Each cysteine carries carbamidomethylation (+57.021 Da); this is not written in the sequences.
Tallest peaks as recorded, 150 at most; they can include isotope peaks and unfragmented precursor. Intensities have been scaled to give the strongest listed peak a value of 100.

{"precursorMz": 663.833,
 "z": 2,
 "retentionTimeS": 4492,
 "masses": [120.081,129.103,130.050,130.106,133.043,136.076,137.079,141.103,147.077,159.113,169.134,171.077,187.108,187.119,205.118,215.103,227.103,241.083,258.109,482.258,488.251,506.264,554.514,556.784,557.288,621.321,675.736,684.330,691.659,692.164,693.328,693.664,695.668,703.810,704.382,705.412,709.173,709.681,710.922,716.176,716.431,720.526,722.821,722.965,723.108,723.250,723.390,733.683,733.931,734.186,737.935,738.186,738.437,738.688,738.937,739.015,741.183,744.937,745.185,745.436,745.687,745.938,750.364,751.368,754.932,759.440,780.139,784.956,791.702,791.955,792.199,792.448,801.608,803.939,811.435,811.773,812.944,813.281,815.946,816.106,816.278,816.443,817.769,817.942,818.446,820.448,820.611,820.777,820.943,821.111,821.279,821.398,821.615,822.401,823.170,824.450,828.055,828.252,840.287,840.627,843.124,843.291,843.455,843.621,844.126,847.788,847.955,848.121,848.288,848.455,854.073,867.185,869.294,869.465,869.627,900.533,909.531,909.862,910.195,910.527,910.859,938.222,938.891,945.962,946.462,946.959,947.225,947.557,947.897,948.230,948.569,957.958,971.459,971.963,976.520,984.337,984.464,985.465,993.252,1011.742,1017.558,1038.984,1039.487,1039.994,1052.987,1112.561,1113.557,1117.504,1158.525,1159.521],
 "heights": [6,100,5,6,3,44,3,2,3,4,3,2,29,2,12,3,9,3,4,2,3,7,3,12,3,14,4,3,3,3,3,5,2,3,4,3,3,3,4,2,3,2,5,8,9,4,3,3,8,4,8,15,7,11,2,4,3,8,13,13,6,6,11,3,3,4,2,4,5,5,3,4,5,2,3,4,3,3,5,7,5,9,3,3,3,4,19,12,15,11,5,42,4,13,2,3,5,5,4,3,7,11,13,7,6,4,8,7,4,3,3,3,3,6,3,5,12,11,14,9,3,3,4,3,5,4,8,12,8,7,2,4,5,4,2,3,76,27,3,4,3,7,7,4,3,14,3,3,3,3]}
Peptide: DVKYAELRAMM [0.99]
Modified residues: none | Elemental formula: C57H95N15O17S2 | Matched intensity: 28% | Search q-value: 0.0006 | From protein: Longitudinals lacking protein-like isoform X1 (LOC113498135, A0A7E5VZW9) | Location: 75-85 | Taxon: Trichoplusia ni | Neutral mass: 1325.651 Da
Fragment assignments:
136.076	imm(Y)
137.079	imm(Y) isotope
187.108	a2
215.103	b2
488.251	b4-H2O
506.264	b4
556.784	y9 2+
557.288	y9 2+ isotope
621.321	y5
750.364	y6
751.368	y6 isotope
821.398	y7
822.401	y7 isotope
984.464	y8
985.465	y8 isotope
1112.561	y9
1113.557	y9 isotope

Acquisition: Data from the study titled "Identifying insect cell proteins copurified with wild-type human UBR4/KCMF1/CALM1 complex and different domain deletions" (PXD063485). This one is from Trichoplusia ni. Conditions of this sample: strain: High Five cells; material: purified recombinant human UBR4/KCMF1/CALM1 complex with copurified insect proteins; extract: HisTrap affinity and size-exclusion purification. The digestion used Asp-N. Mass spectrometer Orbitrap Exploris 480, fragmentation HCD.